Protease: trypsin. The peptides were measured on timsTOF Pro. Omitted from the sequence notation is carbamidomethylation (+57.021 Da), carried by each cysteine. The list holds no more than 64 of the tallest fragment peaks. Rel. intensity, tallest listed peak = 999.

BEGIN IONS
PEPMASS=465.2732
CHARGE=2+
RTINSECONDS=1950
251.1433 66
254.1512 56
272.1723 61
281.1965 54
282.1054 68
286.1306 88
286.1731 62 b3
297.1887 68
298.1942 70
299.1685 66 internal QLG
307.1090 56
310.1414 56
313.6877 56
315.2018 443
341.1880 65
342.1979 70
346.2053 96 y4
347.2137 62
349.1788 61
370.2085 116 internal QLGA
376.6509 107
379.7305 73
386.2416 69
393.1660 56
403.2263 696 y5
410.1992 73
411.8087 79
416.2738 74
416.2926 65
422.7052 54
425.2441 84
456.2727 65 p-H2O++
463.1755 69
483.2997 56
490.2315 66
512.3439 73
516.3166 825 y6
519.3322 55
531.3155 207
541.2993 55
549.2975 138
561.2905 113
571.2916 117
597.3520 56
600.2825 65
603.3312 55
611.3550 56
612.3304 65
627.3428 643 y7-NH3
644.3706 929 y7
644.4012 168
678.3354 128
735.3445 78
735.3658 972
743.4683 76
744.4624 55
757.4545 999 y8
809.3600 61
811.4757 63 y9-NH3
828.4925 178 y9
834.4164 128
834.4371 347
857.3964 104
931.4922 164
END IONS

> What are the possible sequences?
TALQLGAGAK - 0.99

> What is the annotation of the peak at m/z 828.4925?
The peak at m/z 828.4925 comes from y9, that is, the last 9 residues (ALQLGAGAK), charge 1+.

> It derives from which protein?
Large ribosomal subunit protein uL3 (rplC, Q9A8V3), residues 52 to 61.